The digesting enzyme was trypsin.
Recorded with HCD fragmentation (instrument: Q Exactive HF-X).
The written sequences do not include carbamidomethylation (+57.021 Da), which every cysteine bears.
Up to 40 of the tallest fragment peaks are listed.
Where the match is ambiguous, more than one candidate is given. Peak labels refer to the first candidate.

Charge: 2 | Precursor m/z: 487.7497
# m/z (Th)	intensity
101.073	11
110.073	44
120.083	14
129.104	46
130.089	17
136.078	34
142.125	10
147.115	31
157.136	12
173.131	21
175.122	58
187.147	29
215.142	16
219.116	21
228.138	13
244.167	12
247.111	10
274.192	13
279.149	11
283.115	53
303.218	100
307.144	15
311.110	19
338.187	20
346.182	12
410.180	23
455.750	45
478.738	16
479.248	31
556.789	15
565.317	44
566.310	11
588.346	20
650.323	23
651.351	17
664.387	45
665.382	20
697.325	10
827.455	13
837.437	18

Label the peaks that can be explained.
* 175.122 = y_1
* 303.218 = y_2
* 565.317 = y_4
* 664.387 = y_5
* 827.455 = y_6
* 311.110 = b_2
* 410.180 = b_3
* 247.111 = b_2-CH4SO
* 346.182 = b_3-CH4SO
* 283.115 = a_2
* 455.750 = parent-CH4SO++
* 120.083 = immonium F
* 136.078 = immonium Y

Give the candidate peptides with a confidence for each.
M[+15.9949]YVFDKR
Probability correct: 0.99

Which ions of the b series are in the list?
b2 and b3.

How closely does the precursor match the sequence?
The computed m/z is 487.7418; the error is therefore +16.1 ppm.